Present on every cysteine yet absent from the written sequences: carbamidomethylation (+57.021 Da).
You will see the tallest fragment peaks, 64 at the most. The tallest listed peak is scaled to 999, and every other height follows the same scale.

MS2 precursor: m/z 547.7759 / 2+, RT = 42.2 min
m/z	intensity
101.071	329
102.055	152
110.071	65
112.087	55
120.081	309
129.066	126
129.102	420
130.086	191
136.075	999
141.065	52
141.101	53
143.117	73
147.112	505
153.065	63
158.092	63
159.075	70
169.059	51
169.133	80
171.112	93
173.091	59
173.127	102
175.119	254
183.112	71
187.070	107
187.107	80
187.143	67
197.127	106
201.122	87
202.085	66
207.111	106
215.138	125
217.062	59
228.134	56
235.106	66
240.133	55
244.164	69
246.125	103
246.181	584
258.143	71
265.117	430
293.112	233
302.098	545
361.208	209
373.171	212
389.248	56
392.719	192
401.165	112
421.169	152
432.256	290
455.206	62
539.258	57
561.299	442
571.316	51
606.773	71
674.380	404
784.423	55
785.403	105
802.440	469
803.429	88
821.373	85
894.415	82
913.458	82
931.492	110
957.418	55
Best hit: YEQIEGSLR 0.99
Formula: C47H75N13O17
Theoretical neutral mass: 1093.5404 Da
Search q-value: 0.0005
Taxon: Marchantia polymorpha
Observed mass: 1093.537 Da
Order taken from the database: Y1-E2, G6-L8
Peak assignments:
101.07	immonium Q
102.06	immonium E
112.09	immonium R-NH3
136.08	immonium Y
158.09	y1-NH3
159.08	internal EG-CO
169.06	internal EG-H2O
173.13	internal SL-CO
175.12	y1
183.11	internal SL-H2O
187.07	internal EG
201.12	internal SL
240.13	internal GSL-H2O
258.14	internal GSL
265.12	a2
293.11	b2
392.72	y7-H2O++
421.17	b3
432.26	y4
539.26	parent-NH3++
561.30	y5
674.38	y6
784.42	y7-H2O
802.44	y7

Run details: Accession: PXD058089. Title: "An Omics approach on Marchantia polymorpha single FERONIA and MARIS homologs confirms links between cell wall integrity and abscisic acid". In terms of species, the sample is from Marchantia polymorpha. Sample details: run type: fraction series; material: thallus with rhizoids; pooled conditions: Tak-1, Tak-2, Mpfer-1, Mpmri-1; extract: strong cation exchange fractionation; fraction: SCX fraction 5. Digestion protease: trypsin. Note that the data were acquired on Q Exactive Plus with HCD fragmentation.